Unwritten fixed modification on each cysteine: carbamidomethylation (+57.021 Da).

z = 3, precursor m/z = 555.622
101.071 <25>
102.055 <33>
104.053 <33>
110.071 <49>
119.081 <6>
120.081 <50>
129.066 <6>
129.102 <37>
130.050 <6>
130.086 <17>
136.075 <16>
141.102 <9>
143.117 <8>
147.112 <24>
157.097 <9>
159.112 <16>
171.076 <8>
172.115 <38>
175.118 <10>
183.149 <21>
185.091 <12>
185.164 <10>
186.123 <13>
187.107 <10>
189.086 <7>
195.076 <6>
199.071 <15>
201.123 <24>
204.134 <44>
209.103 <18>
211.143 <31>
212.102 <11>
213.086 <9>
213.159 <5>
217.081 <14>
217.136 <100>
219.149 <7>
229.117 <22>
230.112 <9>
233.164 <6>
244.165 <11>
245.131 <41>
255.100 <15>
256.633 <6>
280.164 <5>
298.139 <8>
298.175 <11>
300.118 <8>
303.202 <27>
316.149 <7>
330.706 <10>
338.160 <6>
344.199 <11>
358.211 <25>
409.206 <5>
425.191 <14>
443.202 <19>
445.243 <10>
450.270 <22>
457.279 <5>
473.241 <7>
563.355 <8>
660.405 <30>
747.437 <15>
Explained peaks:
m/z 217.136: a2
m/z 120.081: imm. F
m/z 204.134: y2
m/z 245.131: b2
m/z 129.102: y1-H2O
m/z 102.055: imm. E
m/z 104.053: imm. M
m/z 211.143: internal PL
m/z 660.405: y6
m/z 303.202: y3
m/z 358.211: internal PLF
m/z 101.071: imm. Q
m/z 201.123: internal VE-CO
m/z 147.112: y1
m/z 229.117: internal VE
m/z 450.270: y4
m/z 183.149: internal PL-CO
m/z 130.086: y1-NH3
m/z 747.437: y7
m/z 199.071: internal ES-H2O
m/z 217.081: internal ES
m/z 186.123: y2-H2O
m/z 185.091: internal SP
m/z 298.175: internal SPL
m/z 212.102: internal TQ-H2O
m/z 344.199: b3
m/z 445.243: a4
m/z 187.107: y2-NH3
m/z 330.706: y6^2
m/z 185.164: internal IV-CO
m/z 230.112: internal TQ
m/z 157.097: internal VG
m/z 298.139: internal VES-H2O
m/z 563.355: y5
m/z 473.241: b4
m/z 189.086: internal ES-CO
m/z 316.149: internal VES
m/z 213.159: internal IV
m/z 457.279: internal PLFV
m/z 280.164: internal SPL-H2O
Rank 1: MIVESETQSPLFVGK
Match confidence: 0.99
Chemical formula: C74H121N17O24S; Calculated monoisotopic mass: 1663.8491 Da; Share of listed intensity explained: 73%; Bonds covered: 10 of 14; Organism: Rattus norvegicus; Cleavage: one end was not made by the enzyme

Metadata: Organism of origin: Rattus norvegicus. Recorded for this sample: method: nanoLC-MS/MS, data-dependent acquisition, label-free. The protease here was trypsin.